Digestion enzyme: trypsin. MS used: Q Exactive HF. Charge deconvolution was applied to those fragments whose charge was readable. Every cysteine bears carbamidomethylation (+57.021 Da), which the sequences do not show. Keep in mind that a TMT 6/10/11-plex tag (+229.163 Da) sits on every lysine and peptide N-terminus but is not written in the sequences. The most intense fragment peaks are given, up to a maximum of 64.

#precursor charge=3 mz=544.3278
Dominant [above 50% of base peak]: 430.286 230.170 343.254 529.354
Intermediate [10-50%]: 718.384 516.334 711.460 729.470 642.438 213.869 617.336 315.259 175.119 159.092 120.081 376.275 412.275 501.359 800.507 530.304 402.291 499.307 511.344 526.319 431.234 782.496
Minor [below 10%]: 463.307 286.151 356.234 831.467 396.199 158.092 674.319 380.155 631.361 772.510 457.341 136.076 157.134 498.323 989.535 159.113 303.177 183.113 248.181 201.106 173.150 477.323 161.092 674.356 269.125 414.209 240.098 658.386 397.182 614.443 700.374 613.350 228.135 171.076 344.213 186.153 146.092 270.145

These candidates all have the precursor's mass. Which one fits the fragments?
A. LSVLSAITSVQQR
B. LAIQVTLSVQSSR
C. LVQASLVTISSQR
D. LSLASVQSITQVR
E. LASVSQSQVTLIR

Option A. Matching the b and y ions to the spectrum gives 14 for A, 2 for B, 3 for C, 5 for D and 3 for E.

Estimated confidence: 99%
Assigned peaks: y1-NH3 at 158.09; y1 at 175.12; int VQ at 228.14; whole tag at 230.17; y2-NH3 at 286.15; y2 at 303.18; a1 at 315.26; b1 at 343.25; a2 at 402.29; b2-H2O at 412.28; y3-NH3 at 414.21; b2 at 430.29; y3 at 431.23; a3 at 501.36; b3-H2O at 511.34; b3 at 529.35; y4 at 530.30; a4 at 614.44; y5 at 617.34; b4 at 642.44; y6-H2O at 700.37; b5-H2O at 711.46; y6 at 718.38; b5 at 729.47; a6 at 772.51; b6-H2O at 782.50; b6 at 800.51; y7 at 831.47; y9 at 989.54